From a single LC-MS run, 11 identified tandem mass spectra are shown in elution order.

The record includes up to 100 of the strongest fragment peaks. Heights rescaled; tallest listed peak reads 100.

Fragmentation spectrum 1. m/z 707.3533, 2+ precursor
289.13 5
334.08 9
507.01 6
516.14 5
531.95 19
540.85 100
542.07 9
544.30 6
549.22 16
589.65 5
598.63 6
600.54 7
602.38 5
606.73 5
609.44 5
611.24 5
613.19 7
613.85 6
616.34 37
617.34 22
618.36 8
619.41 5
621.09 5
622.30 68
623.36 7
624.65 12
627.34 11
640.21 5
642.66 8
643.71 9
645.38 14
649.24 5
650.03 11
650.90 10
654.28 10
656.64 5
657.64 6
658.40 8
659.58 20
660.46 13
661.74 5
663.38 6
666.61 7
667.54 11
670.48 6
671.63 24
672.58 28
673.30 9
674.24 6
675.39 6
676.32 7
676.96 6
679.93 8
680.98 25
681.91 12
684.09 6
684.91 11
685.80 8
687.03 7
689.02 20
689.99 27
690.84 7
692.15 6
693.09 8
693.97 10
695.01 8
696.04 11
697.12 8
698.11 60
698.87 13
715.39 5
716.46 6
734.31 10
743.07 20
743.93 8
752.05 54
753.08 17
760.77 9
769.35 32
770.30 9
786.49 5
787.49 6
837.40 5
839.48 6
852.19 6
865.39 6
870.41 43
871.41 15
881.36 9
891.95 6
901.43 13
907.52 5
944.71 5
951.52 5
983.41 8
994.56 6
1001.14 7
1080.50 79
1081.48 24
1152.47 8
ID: IGYPITGYGTESR
P(correct): 0.99
Runners-up: none in contention
What each peak is:
540.85  y10++
1080.50  y10
622.30  y11++
698.11  p-H2O++
870.41  y8
769.35  y7
1081.48  y10 iso1
549.22  y5
871.41  y8 iso1
645.38  b6
627.34  b6-H2O
770.30  y7 iso1
334.08  b3
983.41  y9
1152.47  b11
544.30  b5
865.39  b8

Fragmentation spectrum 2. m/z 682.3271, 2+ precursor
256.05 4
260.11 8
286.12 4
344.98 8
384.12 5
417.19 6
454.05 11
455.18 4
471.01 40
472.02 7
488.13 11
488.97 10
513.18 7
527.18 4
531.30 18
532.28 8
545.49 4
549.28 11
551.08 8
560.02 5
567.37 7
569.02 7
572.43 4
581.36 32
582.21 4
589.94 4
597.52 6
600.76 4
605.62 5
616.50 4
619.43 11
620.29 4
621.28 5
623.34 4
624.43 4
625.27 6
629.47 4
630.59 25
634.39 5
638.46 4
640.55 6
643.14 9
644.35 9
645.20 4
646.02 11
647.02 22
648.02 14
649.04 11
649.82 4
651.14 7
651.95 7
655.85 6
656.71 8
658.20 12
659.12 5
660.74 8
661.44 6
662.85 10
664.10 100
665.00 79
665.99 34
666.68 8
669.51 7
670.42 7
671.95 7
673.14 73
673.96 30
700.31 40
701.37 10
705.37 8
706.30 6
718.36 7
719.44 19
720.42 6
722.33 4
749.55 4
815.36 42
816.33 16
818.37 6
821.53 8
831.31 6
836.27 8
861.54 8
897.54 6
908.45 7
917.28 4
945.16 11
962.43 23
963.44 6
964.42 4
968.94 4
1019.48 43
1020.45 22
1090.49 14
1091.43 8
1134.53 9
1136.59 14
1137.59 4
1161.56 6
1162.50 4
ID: TTAAGFDPDALER
P(correct): 0.99
Runners-up: none in contention
What each peak is:
673.14  p-H2O++
1019.48  y9
815.36  y7
700.31  y6
581.36  y11++
962.43  y8
1020.45  y9 iso1
531.30  b6-H2O
816.33  y7 iso1
1090.49  y10
488.13  y4
549.28  b6
701.37  y6 iso1
532.28  b6-H2O iso1
1091.43  y10 iso1
417.19  y3
963.44  y8 iso1
384.12  b5-H2O
256.05  b3-H2O
286.12  y2-H2O

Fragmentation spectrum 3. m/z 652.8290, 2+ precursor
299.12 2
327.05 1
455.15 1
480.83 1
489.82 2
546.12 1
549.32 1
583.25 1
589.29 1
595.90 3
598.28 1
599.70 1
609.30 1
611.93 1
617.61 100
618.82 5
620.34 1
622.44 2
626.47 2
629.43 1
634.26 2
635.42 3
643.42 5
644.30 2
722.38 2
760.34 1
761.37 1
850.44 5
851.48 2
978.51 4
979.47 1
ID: YYQGAIDALYK
P(correct): 0.90
Runners-up: none in contention
What each peak is:
850.44  y8
299.12  a2
851.48  y8 iso1

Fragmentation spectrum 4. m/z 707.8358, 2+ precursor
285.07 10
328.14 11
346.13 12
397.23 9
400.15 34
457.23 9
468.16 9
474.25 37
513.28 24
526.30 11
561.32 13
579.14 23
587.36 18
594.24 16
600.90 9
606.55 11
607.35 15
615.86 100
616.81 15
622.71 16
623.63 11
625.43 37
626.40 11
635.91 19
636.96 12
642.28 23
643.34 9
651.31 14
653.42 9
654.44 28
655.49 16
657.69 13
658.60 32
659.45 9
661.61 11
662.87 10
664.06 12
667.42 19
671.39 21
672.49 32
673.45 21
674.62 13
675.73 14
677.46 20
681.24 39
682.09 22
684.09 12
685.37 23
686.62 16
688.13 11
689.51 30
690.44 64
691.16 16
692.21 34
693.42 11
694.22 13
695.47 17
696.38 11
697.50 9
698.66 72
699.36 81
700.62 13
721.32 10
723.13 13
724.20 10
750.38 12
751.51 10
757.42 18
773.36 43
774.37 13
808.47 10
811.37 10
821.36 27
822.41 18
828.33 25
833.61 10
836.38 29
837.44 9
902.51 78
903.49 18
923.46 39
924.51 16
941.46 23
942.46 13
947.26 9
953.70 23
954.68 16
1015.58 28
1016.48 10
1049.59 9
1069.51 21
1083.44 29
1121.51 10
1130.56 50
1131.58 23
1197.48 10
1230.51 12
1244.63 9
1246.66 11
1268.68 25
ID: IAFC(+57.02)SDNPLSYK
P(correct): 0.99
Runners-up: none in contention
What each peak is:
615.86  y10++
698.66  p-H2O++
923.46  y8
474.25  b4-H2O
1083.44  y9
836.38  y7
1268.68  b11
579.14  b5
924.51  y8 iso1
607.35  y5
561.32  b5-H2O
694.22  b6
1230.51  y10
721.32  y6
837.44  y7 iso1
397.23  y3

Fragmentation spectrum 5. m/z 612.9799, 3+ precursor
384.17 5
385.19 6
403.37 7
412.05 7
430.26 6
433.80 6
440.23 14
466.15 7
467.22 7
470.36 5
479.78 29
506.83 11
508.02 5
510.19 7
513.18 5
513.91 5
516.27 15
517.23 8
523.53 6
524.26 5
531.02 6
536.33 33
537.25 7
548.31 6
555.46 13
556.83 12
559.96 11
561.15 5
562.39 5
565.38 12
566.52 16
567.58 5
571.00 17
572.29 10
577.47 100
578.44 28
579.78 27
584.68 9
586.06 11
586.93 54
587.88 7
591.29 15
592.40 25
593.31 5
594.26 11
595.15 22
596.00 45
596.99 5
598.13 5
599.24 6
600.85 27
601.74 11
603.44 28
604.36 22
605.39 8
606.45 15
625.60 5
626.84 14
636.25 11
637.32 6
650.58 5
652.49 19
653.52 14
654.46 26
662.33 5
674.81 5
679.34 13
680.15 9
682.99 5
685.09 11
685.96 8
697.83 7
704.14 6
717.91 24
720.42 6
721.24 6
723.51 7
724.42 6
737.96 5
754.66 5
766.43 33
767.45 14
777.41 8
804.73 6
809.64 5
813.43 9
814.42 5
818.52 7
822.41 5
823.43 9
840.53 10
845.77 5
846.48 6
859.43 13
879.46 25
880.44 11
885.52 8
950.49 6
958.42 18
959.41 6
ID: NSQLC(+57.02)GQAVISYLQQK
P(correct): 0.90
Runners-up: none in contention
What each peak is:
766.43  y6
536.33  b10++
479.78  b9++
579.78  b11++
879.46  y7
717.91  b13++
652.49  b12-H2O++
958.42  b9
516.27  y4
767.45  y6 iso1
859.43  b8
679.34  y5
880.44  y7 iso1
959.41  b9 iso1

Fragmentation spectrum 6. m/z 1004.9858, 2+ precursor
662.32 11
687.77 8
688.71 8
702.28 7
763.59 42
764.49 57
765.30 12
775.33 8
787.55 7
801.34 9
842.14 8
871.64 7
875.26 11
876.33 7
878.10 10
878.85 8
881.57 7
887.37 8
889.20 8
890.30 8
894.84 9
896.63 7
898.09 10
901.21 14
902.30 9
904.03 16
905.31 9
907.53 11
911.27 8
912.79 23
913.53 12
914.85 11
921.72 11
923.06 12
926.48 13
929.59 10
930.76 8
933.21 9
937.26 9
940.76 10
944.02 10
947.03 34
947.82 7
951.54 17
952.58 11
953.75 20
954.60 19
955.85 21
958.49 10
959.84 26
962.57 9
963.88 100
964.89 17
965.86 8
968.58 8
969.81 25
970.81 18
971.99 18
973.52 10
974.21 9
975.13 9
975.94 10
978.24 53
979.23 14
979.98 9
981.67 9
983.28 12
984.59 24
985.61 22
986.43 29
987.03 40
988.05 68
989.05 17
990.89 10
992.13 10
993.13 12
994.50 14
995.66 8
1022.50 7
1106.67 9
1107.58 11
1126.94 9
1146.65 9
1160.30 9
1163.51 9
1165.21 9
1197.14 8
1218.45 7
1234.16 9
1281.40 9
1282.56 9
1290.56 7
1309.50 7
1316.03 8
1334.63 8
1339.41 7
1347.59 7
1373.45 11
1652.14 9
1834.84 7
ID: IAPSMLSSDFANLASEAER
P(correct): 0.90
Runners-up: none in contention
What each peak is:
1107.58  y10
662.32  y6
775.33  y7
1309.50  y12
1347.59  b13
1834.84  b18
787.55  b8

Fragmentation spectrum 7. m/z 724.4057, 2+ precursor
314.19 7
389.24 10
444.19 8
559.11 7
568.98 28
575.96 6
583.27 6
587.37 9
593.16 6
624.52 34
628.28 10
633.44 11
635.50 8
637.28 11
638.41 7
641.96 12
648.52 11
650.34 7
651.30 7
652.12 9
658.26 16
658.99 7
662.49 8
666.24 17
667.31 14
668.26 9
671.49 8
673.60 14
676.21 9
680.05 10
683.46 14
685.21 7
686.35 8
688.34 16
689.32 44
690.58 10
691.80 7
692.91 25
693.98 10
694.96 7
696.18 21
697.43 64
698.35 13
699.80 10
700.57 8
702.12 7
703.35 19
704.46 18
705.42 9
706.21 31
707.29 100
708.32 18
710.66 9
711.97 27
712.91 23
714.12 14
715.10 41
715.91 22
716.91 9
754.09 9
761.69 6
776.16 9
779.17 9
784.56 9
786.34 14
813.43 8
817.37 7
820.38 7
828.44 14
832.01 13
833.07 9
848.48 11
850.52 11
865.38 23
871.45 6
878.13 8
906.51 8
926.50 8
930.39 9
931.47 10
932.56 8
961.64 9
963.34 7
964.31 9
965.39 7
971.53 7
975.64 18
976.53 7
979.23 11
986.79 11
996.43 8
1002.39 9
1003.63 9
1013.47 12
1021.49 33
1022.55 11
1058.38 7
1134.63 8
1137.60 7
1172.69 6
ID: TVLLGVDDLDIFK
P(correct): 0.99
Runners-up: none in contention
What each peak is:
715.10  p-H2O++
624.52  y11++
1021.49  y9
865.38  y7
1022.55  y9 iso1
389.24  y3-H2O
964.31  y8
926.50  b9
1134.63  y10
813.43  b8
635.50  y5
314.19  b3
583.27  b6

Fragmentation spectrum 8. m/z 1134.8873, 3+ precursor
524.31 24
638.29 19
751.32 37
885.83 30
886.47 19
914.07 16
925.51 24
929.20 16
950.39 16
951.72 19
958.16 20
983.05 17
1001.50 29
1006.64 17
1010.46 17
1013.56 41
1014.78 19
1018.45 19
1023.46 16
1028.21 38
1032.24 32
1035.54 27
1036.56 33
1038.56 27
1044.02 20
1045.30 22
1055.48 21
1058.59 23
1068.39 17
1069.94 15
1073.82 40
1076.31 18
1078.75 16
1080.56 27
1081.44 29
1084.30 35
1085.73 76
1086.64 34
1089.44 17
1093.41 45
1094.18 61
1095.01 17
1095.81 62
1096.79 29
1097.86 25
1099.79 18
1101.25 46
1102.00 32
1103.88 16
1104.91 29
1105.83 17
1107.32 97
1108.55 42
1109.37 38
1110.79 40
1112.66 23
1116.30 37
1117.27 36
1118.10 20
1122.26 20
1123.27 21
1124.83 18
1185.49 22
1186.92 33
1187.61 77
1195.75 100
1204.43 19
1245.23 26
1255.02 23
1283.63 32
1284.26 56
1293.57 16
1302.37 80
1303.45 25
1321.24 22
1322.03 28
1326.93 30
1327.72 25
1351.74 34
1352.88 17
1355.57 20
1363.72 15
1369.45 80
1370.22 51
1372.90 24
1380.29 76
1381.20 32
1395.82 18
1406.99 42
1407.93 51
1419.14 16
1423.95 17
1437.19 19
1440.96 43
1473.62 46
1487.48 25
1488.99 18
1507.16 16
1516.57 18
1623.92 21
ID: LDAASWGVNVQPYSGSPANFAAYTALLNPHDR
P(correct): 0.90
Runners-up: none in contention
What each peak is:
1195.75  y22++
1302.37  y24++
1380.29  y26++
1473.62  y27++
1013.56  b10
751.32  y6
1351.74  y25++
1036.56  y9
885.83  y16++
1326.93  b26++
1001.50  y19++
1245.23  y23++
524.31  y4
958.16  y18++ or b19++
1018.45  y9-H2O
638.29  y5
1488.99  b29++ or y13

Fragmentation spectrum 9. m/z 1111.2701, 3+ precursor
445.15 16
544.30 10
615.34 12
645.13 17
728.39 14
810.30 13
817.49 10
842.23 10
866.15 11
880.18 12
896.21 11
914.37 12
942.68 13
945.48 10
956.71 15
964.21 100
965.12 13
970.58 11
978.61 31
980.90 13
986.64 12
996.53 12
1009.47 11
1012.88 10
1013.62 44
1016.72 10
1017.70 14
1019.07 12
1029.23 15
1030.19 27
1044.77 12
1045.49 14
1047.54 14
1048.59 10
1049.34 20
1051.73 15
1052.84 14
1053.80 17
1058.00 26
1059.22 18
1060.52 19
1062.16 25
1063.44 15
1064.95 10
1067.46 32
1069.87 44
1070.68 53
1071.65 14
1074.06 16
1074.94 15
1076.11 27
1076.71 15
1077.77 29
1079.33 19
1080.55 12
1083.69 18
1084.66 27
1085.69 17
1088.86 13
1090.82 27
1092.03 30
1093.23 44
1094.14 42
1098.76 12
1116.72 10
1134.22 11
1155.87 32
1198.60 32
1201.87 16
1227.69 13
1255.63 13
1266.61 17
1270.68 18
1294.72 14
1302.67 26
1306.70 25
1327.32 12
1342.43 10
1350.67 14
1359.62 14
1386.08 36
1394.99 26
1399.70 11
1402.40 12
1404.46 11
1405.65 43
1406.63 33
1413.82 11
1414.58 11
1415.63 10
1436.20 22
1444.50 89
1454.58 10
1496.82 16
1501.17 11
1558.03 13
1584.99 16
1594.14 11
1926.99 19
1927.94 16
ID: GQVLHATVNDATVVPFVSGQLNNLELAVNLAK
P(correct): 0.90
Runners-up: none in contention
What each peak is:
964.21  y18++
1444.50  b28++
1013.62  y19++
1405.65  b14
1406.63  b14 iso1
1067.46  b21++
1198.60  y11
1084.66  y10
1394.99  b27++
1302.67  b25++
1306.70  b13
1926.99  y18
1085.69  y10 iso1
1496.82  y14
445.15  y4
1927.94  y18 iso1
1063.44  y20++
728.39  y7
1558.03  b30++
615.34  y6
1501.17  b29++
866.15  b17-H2O++
970.58  y9
1399.70  y27++
842.23  y16++
1016.72  y29+++
544.30  y5

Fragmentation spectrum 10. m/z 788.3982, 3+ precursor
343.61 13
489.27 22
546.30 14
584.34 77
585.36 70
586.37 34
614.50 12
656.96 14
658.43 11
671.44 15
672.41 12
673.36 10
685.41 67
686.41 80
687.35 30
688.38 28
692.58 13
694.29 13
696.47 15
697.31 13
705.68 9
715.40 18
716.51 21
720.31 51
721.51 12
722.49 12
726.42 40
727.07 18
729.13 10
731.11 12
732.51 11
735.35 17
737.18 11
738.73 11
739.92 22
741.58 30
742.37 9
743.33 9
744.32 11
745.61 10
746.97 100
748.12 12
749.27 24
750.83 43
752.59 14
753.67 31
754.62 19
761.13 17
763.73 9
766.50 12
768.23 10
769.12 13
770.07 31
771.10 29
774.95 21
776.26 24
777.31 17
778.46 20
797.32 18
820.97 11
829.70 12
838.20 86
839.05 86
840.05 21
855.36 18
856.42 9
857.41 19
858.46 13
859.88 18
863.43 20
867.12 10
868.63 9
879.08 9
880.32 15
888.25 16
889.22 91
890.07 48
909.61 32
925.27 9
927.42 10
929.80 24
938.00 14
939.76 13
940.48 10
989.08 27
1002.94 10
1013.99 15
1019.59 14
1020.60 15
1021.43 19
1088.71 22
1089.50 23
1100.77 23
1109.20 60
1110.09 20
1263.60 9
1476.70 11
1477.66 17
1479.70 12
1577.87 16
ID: LSGETTVQNAVTEVAAM(+15.99)VGENVK
P(correct): 0.90
Runners-up: none in contention
What each peak is:
838.20  y16++
1109.20  b22++
750.83  b15++
909.61  b18++
989.08  y19++
489.27  y4
863.43  y8
715.40  b14++
859.88  b17++
888.25  y17++
938.00  b19++
546.30  y5
1263.60  y12

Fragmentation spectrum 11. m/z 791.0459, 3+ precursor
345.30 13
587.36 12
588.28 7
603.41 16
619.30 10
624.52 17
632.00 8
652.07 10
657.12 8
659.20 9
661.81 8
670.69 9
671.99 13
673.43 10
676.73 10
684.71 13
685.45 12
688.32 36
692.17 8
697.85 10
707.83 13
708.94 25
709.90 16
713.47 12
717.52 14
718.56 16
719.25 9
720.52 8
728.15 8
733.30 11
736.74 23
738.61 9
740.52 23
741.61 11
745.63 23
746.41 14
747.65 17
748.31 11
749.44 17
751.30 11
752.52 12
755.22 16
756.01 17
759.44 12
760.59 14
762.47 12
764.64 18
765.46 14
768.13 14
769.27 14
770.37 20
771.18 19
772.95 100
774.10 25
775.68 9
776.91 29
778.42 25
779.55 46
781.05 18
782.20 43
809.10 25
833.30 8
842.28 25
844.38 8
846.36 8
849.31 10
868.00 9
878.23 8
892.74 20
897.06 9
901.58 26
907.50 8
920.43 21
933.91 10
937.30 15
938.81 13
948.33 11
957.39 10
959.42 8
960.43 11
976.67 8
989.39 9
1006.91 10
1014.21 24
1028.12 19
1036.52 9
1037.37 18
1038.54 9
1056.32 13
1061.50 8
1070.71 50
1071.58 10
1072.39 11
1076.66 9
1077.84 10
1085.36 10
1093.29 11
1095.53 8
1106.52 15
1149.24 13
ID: NALDFNDFGATVM(+15.99)DGVTELLGR
P(correct): 0.99
Runners-up: none in contention
What each peak is:
1070.71  b20++
688.32  y6
1014.21  b19++
603.41  y11++
1106.52  y10
937.30  b8
345.30  y3
587.36  y5
957.39  b18++
844.38  y8
959.42  y9
1061.50  b20-H2O++
833.30  b16-H2O++

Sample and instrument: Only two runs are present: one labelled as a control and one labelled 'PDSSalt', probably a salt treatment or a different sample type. The protein sample was treated with trypsin for digestion. How were the ions fragmented? By CID. The fragment scans are low resolution (about ±0.5 m/z).